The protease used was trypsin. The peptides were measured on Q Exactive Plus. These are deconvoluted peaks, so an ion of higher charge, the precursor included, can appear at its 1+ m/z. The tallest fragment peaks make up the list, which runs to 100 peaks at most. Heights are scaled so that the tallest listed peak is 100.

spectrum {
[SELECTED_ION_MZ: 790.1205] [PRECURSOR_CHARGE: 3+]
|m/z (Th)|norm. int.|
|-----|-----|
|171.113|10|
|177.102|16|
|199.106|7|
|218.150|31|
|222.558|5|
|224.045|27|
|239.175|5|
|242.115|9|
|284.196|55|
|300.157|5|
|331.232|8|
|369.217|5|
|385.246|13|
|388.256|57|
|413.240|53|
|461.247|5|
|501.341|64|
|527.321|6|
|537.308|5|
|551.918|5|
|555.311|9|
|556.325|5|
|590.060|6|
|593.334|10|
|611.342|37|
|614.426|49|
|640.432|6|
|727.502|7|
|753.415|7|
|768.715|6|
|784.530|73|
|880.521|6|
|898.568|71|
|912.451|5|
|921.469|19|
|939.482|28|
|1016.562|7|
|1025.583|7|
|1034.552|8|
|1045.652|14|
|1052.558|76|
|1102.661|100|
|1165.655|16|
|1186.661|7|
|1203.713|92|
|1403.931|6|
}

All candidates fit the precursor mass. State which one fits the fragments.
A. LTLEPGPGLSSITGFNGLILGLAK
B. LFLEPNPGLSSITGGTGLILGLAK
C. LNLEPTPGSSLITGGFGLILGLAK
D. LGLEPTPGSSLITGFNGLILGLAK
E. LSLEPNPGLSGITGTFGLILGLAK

D (LGLEPTPGSSLITGFNGLILGLAK).

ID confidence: 99%
What each peak is:
y2: 218.150
y3: 331.232
y4: 388.256
y5: 501.341
y6: 614.426
y7: 727.502
y8: 784.530
y9: 898.568
y10: 1045.652
y11: 1102.661
y12: 1203.713
b2: 171.113
b3: 284.196
b4: 413.240
b6: 611.342
b10: 939.482
b11: 1052.558
b12: 1165.655
b6-H2O: 593.334
b10-H2O: 921.469
b11-H2O: 1034.552
a4: 385.246
PT internal: 199.106
PGS internal: 242.115
GLE internal: 300.157
PGSSLI internal: 555.311